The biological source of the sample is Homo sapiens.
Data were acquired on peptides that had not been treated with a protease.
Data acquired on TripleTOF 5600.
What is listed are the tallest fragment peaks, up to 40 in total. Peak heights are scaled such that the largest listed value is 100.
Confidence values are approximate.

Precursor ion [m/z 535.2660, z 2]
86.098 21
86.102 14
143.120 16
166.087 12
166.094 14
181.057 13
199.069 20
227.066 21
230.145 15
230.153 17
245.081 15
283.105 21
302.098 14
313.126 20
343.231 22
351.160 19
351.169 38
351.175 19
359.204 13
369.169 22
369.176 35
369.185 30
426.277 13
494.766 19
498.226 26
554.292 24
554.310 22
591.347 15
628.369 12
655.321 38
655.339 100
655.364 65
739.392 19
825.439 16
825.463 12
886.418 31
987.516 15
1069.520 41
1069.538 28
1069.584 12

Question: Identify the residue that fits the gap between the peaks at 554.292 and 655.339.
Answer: The interval measures 101.047 and matches threonine (T), residue mass 101.048.

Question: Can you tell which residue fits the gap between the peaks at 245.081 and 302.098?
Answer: The gap comes to 57.017. The residue that fits is glycine (G), residue mass 57.021.

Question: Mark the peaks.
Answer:
166.087	y1+
313.126	y2+
554.292	y4+
655.339	y5+
825.463	y7+
245.081	b2+
302.098	b3+
591.347	y5-CH4SO+
227.066	b2-H2O+
498.226	b5-H2O+
739.392	b7-H2O+
886.418	b8-H2O+
1069.520	precursor+
343.231	internal ITK
86.098	Imm-L/I

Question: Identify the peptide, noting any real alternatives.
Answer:
- EDGITKIM(ox)F: 0.99

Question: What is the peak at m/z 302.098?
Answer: m/z: 302.098 | Ion: b3+ | Description: the first 3 residues (EDG), charge 1+